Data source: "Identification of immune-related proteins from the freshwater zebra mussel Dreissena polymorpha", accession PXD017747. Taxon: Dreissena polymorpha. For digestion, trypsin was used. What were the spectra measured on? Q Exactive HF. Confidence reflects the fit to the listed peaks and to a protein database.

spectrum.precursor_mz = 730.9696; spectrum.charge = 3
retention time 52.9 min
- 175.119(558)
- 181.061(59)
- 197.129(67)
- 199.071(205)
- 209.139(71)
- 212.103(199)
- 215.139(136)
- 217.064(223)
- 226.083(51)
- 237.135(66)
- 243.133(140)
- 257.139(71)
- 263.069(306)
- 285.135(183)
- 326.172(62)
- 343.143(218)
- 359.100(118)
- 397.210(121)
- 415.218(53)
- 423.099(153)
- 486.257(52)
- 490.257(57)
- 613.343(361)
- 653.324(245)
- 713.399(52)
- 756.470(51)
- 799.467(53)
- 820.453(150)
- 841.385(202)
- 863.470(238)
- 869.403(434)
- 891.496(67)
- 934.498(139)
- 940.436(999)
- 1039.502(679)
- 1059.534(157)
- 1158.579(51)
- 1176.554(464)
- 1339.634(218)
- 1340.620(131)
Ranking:
1) M(ox)DC(cam)SPNMYHVASEYTVDR (99%)
Modifications: oxidation on M1 and carbamidomethylation on C3; Molecular formula: C90H135N25O33S3; Calculated monoisotopic mass: 2189.8816 Da; Precursor error: +2.4 ppm; Intensity explained: 66%; Bonds covered: 11 of 17; Protein match: Reelin (DPMN_131701, A0A9D4FR46); Location: 1998-2015; Taxon: Dreissena polymorpha; Neutral mass: 2189.887 Da
Peak identities:
y1 175.119
b2-CH4SO 199.071
internal-HV-CO 209.139
internal-PN 212.103
internal-HV 237.135
b2 263.069
internal-PNM 343.143
b3-CH4SO 359.100
b3 423.099
y4 490.257
y5 653.324
y14++ 841.385
y7 869.403
y8 940.436
y9 1039.502
y10 1176.554
y11 1339.634